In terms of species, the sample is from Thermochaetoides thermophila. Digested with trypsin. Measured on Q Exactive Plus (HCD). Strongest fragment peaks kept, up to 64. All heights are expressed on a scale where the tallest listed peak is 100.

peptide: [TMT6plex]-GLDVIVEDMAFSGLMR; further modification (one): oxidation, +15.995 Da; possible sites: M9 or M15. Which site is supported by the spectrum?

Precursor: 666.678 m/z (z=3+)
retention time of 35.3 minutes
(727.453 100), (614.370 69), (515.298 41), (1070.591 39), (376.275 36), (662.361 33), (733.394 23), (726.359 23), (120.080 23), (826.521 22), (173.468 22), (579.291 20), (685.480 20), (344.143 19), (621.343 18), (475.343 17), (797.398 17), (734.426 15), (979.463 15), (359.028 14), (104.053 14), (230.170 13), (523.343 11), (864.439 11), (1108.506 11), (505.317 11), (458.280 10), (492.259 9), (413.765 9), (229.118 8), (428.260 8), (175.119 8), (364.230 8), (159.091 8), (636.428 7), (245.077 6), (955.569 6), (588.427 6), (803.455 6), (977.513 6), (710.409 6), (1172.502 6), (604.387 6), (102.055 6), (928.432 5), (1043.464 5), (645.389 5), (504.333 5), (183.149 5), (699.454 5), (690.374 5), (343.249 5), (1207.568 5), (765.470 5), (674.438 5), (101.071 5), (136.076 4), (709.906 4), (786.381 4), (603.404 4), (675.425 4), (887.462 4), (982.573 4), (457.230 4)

y5 at 579.291, y6 at 726.359 and y7 at 797.398: consistent with M15, not with M9. [TMT6plex]-GLDVIVEDMAFSGLM[Oxidation]R, with M15 as the site.

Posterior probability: 0.99
Peak annotations: Imm-E 102.055 | Imm-M 104.053 | Imm-F 120.080 | y1 175.119 | int(LD) 229.118 | intact tag 230.170 | int(ED) 245.077 | int(VED) 344.143 | y4-CH4SO 428.260 | int(IVED) 457.230 | y4 492.259 | b3 515.298 | y5 579.291 | b4 614.370 | y6-CH4SO 662.361 | y6 726.359 | b5 727.453 | y7-CH4SO 733.394 | y7 797.398 | b6 826.521 | y8-CH4SO 864.439 | y8 928.432 | b7 955.569 | y9-CH4SO 979.463 | y9 1043.464 | b8 1070.591 | y10-CH4SO 1108.506 | y10 1172.502 | y11-CH4SO 1207.568